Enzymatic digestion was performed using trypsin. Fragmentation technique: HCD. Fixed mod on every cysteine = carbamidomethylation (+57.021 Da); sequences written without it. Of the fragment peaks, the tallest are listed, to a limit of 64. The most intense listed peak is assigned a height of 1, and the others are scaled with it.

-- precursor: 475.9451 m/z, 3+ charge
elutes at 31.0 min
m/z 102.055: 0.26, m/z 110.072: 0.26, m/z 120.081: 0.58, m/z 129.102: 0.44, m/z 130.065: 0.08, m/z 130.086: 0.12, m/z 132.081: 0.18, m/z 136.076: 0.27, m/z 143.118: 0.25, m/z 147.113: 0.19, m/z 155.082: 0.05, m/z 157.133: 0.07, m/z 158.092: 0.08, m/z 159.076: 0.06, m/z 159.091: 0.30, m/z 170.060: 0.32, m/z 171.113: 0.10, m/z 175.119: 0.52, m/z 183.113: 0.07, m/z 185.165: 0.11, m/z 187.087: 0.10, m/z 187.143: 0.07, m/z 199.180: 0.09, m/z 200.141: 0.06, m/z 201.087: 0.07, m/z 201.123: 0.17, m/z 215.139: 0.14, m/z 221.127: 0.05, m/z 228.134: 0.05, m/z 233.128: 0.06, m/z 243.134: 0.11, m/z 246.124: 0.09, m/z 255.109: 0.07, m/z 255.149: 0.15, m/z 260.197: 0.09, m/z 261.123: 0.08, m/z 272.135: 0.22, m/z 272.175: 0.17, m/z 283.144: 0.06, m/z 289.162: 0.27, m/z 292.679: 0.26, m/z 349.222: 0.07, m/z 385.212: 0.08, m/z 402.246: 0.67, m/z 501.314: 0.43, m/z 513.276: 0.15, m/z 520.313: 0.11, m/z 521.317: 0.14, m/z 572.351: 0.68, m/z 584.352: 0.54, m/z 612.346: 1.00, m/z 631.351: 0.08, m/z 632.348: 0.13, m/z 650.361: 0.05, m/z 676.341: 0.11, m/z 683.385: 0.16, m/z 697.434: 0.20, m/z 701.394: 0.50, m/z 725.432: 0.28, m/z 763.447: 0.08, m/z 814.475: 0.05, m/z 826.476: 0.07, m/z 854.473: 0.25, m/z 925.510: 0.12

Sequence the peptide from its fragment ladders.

The precursor at m/z 475.9451 with charge 3+ has a neutral mass of 1424.813 Da.

y ladder (C-terminus first), start = water + proton (19.018):
y1 175.119: +156.101 = R
y2 289.162: +114.043 = N
y3 402.246: +113.084 = L/I
y4 501.314: +99.068 = V
y5 572.351: +71.037 = A
y6 701.394: +129.043 = E
y7 814.475: +113.081 = L/I
Gap between the last y ion and the whole peptide (MH+): 611.35 = an open gap

b series from the N-terminal end, starting value H+ (1.007):
b? 513.276: +512.269 = an open gap
b? 612.346: +99.070 = V
b? 725.432: +113.086 = L/I
b? 854.473: +129.041 = E
b? 925.510: +71.037 = A

The steps fix (512.269 Da)VLEAVLNR, where a mass stands for residues that they leave open. L stands for leucine or isoleucine, which have the same mass.

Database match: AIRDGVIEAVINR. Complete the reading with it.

512.269 Da is AIRDG, whose residues add up to 512.271.
Total: 1424.810 Da calculated, 1424.813 Da from the precursor.

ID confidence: almost certain
Explained peaks: imm E (102.055) | int(AV-CO) (143.118) | a2 (157.133) | y1-NH3 (158.092) | int(AV) (171.113) | y1 (175.119) | int(IN-CO) (200.141) | int(EA) (201.087) | int(IE-CO) (215.139) | int(IN) (228.134) | int(IE) (243.134) | y2-NH3 (272.135) | y2 (289.162) | y3 (402.246) | y4 (501.314) | b5 (513.276) | y5 (572.351) | a6 (584.352) | b6 (612.346) | y6-H2O (683.385) | a7 (697.434) | y6 (701.394) | b7 (725.432) | y7 (814.475) | a8 (826.476) | b8 (854.473) | b9 (925.510)